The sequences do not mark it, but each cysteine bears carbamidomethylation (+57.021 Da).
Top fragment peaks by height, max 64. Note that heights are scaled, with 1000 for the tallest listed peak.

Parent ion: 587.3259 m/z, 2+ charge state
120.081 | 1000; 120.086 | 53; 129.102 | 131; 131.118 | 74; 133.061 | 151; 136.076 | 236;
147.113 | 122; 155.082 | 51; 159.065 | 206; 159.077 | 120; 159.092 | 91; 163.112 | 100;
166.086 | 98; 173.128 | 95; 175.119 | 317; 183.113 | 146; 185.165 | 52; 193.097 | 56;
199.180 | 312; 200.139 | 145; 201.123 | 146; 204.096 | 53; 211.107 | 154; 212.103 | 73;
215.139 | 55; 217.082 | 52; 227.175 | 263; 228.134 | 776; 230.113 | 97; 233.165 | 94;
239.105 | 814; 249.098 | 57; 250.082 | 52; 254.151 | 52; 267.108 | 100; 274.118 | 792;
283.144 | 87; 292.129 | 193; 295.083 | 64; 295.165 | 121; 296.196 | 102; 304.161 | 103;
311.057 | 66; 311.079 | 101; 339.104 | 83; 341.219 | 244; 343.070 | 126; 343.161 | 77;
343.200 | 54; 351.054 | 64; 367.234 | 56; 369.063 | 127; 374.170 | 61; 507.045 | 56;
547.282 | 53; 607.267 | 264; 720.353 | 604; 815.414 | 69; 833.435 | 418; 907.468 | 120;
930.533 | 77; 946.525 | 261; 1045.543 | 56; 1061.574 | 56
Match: INIILSETDR, 99%
Formula: C50H88N14O18 | Calculated mass: 1172.6401 Da | Share of listed intensity explained: 30% | Cleavages seen: 5 of 9 | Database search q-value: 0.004 | Source protein: NIF3-like protein 1 (NIF3L1, Q9GZT8) | Protein positions: 362-371 | Protein's organism: Homo sapiens | Neutral mass: 1172.637 Da | Order taken from the database: I1-N2, S6-D9
Fragment matches: y1 (175.119), a2 (200.139), b2-NH3 (211.107), b2 (228.134), b3 (341.219), y3-NH3 (374.170), y5 (607.267), y6 (720.353), y7 (833.435), y8 (946.525)

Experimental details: Organism of origin: Homo sapiens. Recorded for this sample: strain: SMS-CTR; material: rhabdomyosarcoma cell line; genotype: HRAS Q61K mutant; extract: multiplexed kinase inhibitor bead enrichment. The digesting enzyme was trypsin. Spectra from Q Exactive HF, fragmentation method HCD.